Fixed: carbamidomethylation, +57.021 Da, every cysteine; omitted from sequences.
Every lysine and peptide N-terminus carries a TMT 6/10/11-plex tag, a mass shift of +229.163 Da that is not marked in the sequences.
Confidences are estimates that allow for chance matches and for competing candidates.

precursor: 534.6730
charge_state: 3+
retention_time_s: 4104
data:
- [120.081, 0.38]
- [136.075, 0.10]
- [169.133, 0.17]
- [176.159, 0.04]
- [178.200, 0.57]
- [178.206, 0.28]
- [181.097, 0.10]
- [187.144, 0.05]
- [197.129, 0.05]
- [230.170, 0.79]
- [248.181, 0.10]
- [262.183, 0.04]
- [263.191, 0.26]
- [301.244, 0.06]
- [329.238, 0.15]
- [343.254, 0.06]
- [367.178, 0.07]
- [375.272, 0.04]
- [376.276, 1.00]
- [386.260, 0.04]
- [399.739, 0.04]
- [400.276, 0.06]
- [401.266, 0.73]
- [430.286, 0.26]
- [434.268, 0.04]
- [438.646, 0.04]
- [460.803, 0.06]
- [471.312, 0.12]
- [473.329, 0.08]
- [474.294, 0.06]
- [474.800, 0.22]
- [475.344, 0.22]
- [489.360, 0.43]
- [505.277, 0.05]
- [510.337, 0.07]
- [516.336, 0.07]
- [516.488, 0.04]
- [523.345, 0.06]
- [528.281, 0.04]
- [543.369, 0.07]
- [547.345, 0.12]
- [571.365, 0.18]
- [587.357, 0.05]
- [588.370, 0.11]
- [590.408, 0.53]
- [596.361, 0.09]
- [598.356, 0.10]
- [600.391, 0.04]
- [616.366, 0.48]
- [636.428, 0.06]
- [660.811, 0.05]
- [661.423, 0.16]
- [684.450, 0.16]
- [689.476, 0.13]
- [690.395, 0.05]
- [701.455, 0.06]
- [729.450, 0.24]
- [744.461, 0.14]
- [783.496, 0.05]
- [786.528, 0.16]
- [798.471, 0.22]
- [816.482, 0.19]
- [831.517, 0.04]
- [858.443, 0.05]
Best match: VTWISPVTLK, high, 99%
Modified residues: only the fixed ones | Chemical formula: C71[13C]8H130N14[15N]2O18 | Calculated mass: 1600.9958 Da | Matched intensity: 46% | Backbone bonds with an ion: 9 of 9 | Protein: Aldehyde oxidase 1 (Aox1, O54754) | Protein's organism: Mus musculus | Precursor neutral mass: 1600.997 Da | Order not shown by the fragments: none
Assignments:
230.170 → cleaved tag
301.244 → a1
329.238 → b1
376.276 → y1
430.286 → b2
489.360 → y2
588.370 → a3
590.408 → y3
598.356 → b3-H2O
616.366 → b3
689.476 → y4
701.455 → a4
729.450 → b4
786.528 → y5
798.471 → b5-H2O
816.482 → b5

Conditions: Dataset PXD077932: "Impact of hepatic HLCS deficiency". The specimen is from Mus musculus. The sample: run type: fraction series; material: liver; genotype: Hlcs floxed; time: 24 h fasted; tmt mix: eGFP-injected control and iCre-injected Hlcs liver knockout; fraction: 24. The digest was prepared with trypsin. These are HCD spectra acquired on Orbitrap Fusion Lumos.